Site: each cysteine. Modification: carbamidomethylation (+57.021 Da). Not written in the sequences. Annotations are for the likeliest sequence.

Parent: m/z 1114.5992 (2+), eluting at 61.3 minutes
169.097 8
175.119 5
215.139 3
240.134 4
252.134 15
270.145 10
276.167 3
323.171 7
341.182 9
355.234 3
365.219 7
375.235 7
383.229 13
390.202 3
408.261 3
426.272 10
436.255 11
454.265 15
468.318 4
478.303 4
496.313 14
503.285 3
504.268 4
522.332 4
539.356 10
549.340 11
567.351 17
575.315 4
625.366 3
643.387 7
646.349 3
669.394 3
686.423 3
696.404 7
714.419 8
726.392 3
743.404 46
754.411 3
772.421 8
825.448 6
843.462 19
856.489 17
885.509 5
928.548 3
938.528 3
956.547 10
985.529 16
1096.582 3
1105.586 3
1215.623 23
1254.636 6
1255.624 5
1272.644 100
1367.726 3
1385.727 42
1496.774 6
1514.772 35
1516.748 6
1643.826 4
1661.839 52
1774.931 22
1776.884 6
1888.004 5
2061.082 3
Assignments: y1 at 175.119; y2 at 276.167; y3 at 375.235; y5 at 575.315; y6 at 646.349; y7 at 743.404; y8 at 856.489; y9 at 985.529; y11 at 1215.623; y12 at 1272.644; y13 at 1385.727; y14 at 1514.772; y15 at 1661.839; y16 at 1774.931; y17 at 1888.004; b2 at 169.097; b3 at 240.134; b4 at 341.182; b5 at 454.265; b6 at 567.351; b7 at 714.419; b8 at 843.462; b9 at 956.547; y12-H2O at 1254.636; y12-NH3 at 1255.624; y13-H2O at 1367.726; y15-H2O at 1643.826; b4-H2O at 323.171; b5-H2O at 436.255; b6-H2O at 549.340; b7-H2O at 696.404; b8-H2O at 825.448; b9-H2O at 938.528; a5 at 426.272; a6 at 539.356; a7 at 686.423; a9 at 928.548; parent-H2O++ at 1105.586; internal TL at 215.139; internal PAT-H2O at 252.134; internal PAT at 270.145; internal PATL at 383.229; internal LFE at 390.202; internal PATLL at 496.313; internal LLFE at 503.285
Likeliest peptide: APATLLFEIGTEELPAAEVTR - confident
Mods: none
Formula: C100H162N24O33
Precursor mass error: +4.6 ppm
Bonds covered: 17 of 20
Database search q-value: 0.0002
Source protein: Multifunctional fusion protein (glyQS, Q0RP65)

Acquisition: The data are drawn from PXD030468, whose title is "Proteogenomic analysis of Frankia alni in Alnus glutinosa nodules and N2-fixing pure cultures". Organism(s): Frankia alni. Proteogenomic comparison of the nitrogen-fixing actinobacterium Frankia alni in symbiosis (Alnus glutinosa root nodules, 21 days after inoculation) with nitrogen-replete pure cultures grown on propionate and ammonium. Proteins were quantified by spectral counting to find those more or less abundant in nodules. Sample details: strain: ACN14a. Proteolysis was carried out with trypsin. These spectra were measured on Q Exactive HF.